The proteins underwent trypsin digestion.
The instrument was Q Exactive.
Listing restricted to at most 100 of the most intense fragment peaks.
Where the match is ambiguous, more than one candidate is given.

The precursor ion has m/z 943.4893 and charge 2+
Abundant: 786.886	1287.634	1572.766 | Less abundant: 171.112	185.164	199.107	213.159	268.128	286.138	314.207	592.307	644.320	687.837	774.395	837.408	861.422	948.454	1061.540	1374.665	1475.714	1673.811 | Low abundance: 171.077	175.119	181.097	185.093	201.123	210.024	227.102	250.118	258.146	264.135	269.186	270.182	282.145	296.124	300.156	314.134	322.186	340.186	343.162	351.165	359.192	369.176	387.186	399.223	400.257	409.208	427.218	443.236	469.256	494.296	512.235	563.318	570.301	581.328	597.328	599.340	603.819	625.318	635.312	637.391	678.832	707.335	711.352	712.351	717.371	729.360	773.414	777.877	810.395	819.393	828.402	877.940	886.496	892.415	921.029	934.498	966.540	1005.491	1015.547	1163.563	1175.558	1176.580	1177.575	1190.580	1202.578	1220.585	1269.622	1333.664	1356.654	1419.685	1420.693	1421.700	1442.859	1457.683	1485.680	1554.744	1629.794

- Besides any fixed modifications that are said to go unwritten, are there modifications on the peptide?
  No, none.

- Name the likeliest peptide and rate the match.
  LVTPTSPELSSGFTFFR
Estimated confidence: 99%
Competing matches: nothing close

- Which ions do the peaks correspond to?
  175.119 → y1
322.186 → y2
469.256 → y3
570.301 → y4
717.371 → y5
774.395 → y6
861.422 → y7
948.454 → y8
1061.540 → y9
1190.580 → y10
1287.634 → y11
644.320 → y11^2
1374.665 → y12
687.837 → y12^2
1475.714 → y13
1572.766 → y14
786.886 → y14^2
1673.811 → y15
837.408 → y15^2
213.159 → b2
314.207 → b3
599.340 → b6
1269.622 → y11-H2O
635.312 → y11-H2O^2
1356.654 → y12-H2O
678.832 → y12-H2O^2
729.360 → y13-H2O^2
1554.744 → y14-H2O
777.877 → y14-H2O^2
828.402 → y15-H2O^2
877.940 → y16-H2O^2
494.296 → b5-H2O
581.328 → b6-H2O
185.164 → a2
171.112 → internal-TP-CO
181.097 → internal-TP-H2O
185.093 → internal-SP
199.107 → internal-TP
201.123 → internal-VT
227.102 → internal-PE
268.128 → internal-PTS-H2O
282.145 → internal-TPT-H2O
286.138 → internal-PTS
296.124 → internal-SPE-H2O
300.156 → internal-TPT
314.134 → internal-SPE
340.186 → internal-PEL
387.186 → internal-TPTS
399.223 → internal-VTPT
427.218 → internal-SPEL
512.235 → internal-PTSPE
625.318 → internal-PTSPEL

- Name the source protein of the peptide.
  PvdN (pvdN, G3XCY5), residues 355 to 371.

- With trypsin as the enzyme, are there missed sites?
  Zero missed sites.